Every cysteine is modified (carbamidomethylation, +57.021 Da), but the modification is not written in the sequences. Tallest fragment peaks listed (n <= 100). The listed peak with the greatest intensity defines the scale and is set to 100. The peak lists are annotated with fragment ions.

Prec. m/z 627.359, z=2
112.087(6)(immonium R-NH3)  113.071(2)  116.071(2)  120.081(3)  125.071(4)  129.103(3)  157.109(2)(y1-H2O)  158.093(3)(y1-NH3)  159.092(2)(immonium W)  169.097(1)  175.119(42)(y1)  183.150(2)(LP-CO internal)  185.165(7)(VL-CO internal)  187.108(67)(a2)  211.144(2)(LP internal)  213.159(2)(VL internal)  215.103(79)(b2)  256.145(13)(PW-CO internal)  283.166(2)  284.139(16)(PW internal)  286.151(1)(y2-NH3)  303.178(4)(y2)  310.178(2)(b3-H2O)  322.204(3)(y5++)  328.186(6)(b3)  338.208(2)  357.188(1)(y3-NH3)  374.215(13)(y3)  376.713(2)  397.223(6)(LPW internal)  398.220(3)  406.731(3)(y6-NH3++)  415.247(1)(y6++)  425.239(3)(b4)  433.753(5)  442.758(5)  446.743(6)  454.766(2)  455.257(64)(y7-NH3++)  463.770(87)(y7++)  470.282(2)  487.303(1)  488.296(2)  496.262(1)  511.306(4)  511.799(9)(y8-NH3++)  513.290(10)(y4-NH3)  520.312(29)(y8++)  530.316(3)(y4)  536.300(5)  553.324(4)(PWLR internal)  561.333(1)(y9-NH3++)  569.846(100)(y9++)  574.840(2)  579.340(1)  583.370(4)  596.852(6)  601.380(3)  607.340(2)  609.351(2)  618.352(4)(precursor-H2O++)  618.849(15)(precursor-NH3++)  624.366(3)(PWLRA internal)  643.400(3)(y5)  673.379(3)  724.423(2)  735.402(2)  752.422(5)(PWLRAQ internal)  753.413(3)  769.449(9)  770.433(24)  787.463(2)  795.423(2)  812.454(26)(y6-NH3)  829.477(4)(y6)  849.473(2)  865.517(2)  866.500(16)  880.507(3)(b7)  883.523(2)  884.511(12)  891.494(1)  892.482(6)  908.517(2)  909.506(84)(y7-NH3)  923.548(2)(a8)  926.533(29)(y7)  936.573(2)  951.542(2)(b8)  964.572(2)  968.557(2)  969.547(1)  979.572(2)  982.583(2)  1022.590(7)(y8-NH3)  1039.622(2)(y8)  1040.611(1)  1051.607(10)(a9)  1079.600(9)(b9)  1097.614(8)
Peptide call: DVLPWLRAQR (secure)
Chemical formula: C57H92N18O14 | Monoisotopic mass: 1252.7040 Da | Intensity explained: 81% | Bond coverage: 9 of 9 | Neutral mass: 1252.703 Da

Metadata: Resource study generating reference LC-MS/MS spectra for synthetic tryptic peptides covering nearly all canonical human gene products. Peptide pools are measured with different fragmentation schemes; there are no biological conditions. Conditions of this sample: run type: standard. The experiment used HCD for fragmentation. The sample consists of synthetic peptides.